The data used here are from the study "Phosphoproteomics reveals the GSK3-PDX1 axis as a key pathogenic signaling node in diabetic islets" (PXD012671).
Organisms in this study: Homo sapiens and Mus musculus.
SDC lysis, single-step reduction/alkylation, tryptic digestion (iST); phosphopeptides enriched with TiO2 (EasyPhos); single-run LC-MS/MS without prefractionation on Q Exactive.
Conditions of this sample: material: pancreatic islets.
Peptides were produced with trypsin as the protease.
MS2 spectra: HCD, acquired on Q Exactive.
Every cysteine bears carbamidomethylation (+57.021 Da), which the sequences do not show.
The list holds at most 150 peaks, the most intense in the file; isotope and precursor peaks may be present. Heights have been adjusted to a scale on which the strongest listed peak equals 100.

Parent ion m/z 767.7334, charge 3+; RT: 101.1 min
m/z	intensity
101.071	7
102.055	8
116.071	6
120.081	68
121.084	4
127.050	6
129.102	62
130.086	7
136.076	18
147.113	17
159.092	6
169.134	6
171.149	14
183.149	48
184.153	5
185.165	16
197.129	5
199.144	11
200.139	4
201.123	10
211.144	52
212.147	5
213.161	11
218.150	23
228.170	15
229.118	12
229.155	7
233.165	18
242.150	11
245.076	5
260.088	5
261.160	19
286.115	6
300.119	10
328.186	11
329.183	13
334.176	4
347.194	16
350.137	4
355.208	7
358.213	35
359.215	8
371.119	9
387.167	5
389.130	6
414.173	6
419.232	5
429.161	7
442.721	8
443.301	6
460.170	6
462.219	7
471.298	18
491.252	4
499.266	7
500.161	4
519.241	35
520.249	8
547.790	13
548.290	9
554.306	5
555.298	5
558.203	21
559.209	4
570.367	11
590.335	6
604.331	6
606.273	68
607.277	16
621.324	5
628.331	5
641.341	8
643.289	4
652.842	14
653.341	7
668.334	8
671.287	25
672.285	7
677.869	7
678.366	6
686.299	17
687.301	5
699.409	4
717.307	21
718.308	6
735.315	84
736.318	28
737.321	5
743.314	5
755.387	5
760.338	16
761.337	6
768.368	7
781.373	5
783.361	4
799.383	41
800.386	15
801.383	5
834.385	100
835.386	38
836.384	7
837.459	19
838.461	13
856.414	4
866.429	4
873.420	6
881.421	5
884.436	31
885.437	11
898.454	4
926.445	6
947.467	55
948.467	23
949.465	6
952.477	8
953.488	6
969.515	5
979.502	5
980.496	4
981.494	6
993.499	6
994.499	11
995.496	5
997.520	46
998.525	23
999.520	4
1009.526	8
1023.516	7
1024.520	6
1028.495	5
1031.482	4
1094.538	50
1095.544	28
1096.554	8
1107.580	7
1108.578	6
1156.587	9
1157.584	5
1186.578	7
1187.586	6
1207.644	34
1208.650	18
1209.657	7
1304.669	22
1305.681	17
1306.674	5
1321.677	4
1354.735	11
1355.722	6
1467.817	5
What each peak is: 147.113 y1+, 218.150 y2+, 347.194 y3+, 462.219 y4+, 519.241 y5+, 606.273 y6+, 735.315 y7+, 834.385 y8+, 947.467 y9+, 1094.538 y10+, 1304.669 y12+, 652.842 y12++, 199.144 b2+, 755.387 b7+, 884.436 b8+, 442.721 b8++, 997.520 b9+, 499.266 b9++, 547.790 b10++, 604.331 b11++, 1354.735 b12+, 677.869 b12++, 1467.817 b13+, 129.102 y1-H2O+, 130.086 y1-NH3+, 200.139 y2-H2O+, 201.123 y2-NH3+, 329.183 y3-H2O+, 717.307 y7-H2O+, 866.429 b8-H2O+, 979.502 b9-H2O+, 171.149 a2+, 183.149 int(LP-CO), 185.165 int(LV-CO), 211.144 int(LP), 213.161 int(LV), 228.170 int(VK), 229.118 int(VE), 233.165 int(LF-CO), 245.076 int(DE), 260.088 int(SGD), 261.160 int(LF), 300.119 int(PSD), 358.213 int(PLF), 389.130 int(ESGD), 429.161 int(PSDE), 471.298 int(LPLF), 558.203 int(PSDEE), 570.367 int(PLFLV), 671.287 int(PSDEEL), 699.409 int(PLFLVE), 102.055 E immonium, 120.081 F immonium, 121.084 F immonium isotope, 184.153 int(LP-CO) isotope, 212.147 int(LP) isotope, 359.215 int(PLF) isotope, 520.249 y5+ isotope, 548.290 b10++ isotope, 559.209 int(PSDEE) isotope, 607.277 y6+ isotope, 653.341 y12++ isotope, 672.285 int(PSDEEL) isotope, 678.366 b12++ isotope, 718.308 y7-H2O+ isotope, 736.318 y7+ isotope, 737.321 y7+ 2nd isotope, 835.386 y8+ isotope, 836.384 y8+ 2nd isotope, 885.437 b8+ isotope, 948.467 y9+ isotope, 949.465 y9+ 2nd isotope, 998.525 b9+ isotope, 999.520 b9+ 2nd isotope, 1095.544 y10+ isotope, 1096.554 y10+ 2nd isotope, 1305.681 y12+ isotope, 1306.674 y12+ 2nd isotope
First choice: VVKPSDEELPLFLVESGDEAK
Estimated confidence: 99%
Also possible: -
Molecular formula: C103H165N23O36
Calculated mass: 2300.1788 Da
Protein: Ubiquitin D (UBD, O15205)
Protein positions: 80-100
Order not fixed by the main ion series: K3-E7